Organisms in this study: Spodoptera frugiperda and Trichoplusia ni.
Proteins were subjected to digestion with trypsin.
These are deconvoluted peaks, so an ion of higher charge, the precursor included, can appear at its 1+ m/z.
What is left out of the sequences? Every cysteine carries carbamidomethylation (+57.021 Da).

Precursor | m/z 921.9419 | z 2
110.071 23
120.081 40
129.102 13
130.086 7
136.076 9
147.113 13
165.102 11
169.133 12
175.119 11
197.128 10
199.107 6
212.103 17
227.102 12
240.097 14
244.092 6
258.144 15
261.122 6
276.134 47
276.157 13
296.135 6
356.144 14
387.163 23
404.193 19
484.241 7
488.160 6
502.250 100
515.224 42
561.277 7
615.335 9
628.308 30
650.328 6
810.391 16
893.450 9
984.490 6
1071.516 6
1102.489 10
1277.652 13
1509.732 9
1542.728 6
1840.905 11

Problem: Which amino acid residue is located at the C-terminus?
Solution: Lysine, i.e. K.

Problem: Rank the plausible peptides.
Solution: (-17.03)-QQFQLINEEDIPEEK, confident

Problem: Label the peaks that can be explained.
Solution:
| m/z | ion |
|---|---|
| 502.250 | y4 |
| 276.134 | int QF |
| 515.224 | b4 |
| 120.081 | Imm-F |
| 628.308 | b5 |
| 387.163 | b3 |
| 404.193 | int QFQ |
| 212.103 | a2 |
| 258.144 | y2-H2O |
| 356.144 | int PEE |
| 240.097 | b2 |
| 276.157 | y2 |
| 147.113 | y1 |
| 129.102 | y1-H2O |
| 227.102 | int PE |
| 1102.489 | y9 |
| 615.335 | y5 |
| 484.241 | y4-H2O |
| 130.086 | y1-NH3 |
| 488.160 | int NEED |
| 199.107 | int PE-CO |
| 244.092 | int NE |

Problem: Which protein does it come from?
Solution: dihydrofolate reductase (SFRICE_035430, A0A2H1W3Q6, Spodoptera frugiperda), residues 155 to 169.

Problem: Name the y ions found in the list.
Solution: y1, y2, y4, y5 and y9.